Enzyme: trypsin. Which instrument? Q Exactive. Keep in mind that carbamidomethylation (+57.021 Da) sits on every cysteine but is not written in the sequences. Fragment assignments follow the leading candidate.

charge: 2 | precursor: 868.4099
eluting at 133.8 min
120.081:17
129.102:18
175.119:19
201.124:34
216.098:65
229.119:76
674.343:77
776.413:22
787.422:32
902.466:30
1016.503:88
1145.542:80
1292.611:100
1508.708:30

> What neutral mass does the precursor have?
1734.805 Da, found by subtracting 1.00728 from the m/z and multiplying the difference by 2.

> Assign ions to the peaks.
175.119 = y1 +R; 674.343 = y6; 787.422 = y7 +I; 902.466 = y8 +D; 1016.503 = y9 +N; 1145.542 = y10 +E; 1292.611 = y11 +F; 229.119 = b2 +VE; 201.124 = a2; 216.098 = SQ internal; 120.081 = imm(F)

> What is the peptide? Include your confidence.
VESQFENDIADDVVR (0.99)

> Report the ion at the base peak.
What appears at m/z 1292.611 is y11, namely the last 11 residues (FENDIADDVVR), charge 1+.